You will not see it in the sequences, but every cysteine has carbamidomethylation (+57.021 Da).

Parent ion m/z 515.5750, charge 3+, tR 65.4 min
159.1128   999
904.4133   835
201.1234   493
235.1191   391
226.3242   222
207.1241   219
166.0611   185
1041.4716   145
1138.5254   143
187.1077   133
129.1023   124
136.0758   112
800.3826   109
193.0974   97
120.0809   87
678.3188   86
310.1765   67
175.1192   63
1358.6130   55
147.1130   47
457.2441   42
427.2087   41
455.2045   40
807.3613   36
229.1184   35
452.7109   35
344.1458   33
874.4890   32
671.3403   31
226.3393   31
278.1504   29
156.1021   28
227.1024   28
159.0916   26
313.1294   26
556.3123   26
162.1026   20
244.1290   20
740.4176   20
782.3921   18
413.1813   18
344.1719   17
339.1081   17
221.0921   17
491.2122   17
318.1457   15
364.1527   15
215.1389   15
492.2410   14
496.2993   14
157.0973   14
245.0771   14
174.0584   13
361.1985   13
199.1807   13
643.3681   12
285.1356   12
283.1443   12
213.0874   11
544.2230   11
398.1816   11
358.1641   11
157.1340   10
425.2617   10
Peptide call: SVGYPHPEWMWR
Match probability: 0.99
Mods: none
Formula: C73H97N19O17S
Mass error: +0.1 ppm
Bonds covered: 10 of 11
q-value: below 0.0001
Protein: Neuroplastin (Nptn, P97546)
Protein positions: 260-271
Precursor neutral mass: 1543.703 Da
Stretches of unproven order: S1-V2
Fragment annotation: 129.1023 = internal VG-CO, 136.0758 = immonium Y, 157.0973 = internal VG, 159.0916 = immonium W, 159.1128 = a2, 175.1192 = y1, 187.1077 = b2, 193.0974 = internal GY-CO, 207.1241 = internal PH-CO, 221.0921 = internal GY, 227.1024 = internal PE, 235.1191 = internal PH, 244.1290 = b3, 318.1457 = internal GYP, 344.1719 = y2-NH3, 361.1985 = y2, 398.1816 = internal YPH, 413.1813 = internal PEW, 452.7109 = y6 2+, 455.2045 = internal GYPH, 492.2410 = y3, 544.2230 = internal PEWM, 678.3188 = y4, 807.3613 = y5, 904.4133 = y6, 1041.4716 = y7, 1138.5254 = y8, 1358.6130 = y10
Probably mixed in: DIEDVFYK [z=2] - 147.1130 = y1, 229.1184 = b2, 310.1765 = y2, 358.1641 = b3, 457.2441 = y3, 556.3123 = y4, 671.3403 = y5, 800.3826 = y6

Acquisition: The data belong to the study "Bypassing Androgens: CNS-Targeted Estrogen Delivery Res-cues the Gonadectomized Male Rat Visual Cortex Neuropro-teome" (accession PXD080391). In terms of species, the sample is from Rattus norvegicus. Conditions of this sample: strain: Brown Norway; material: visual cortex; treatment: orchiectomy. Peptides were produced with trypsin as the protease. The instrument in this experiment was Orbitrap Exploris 480.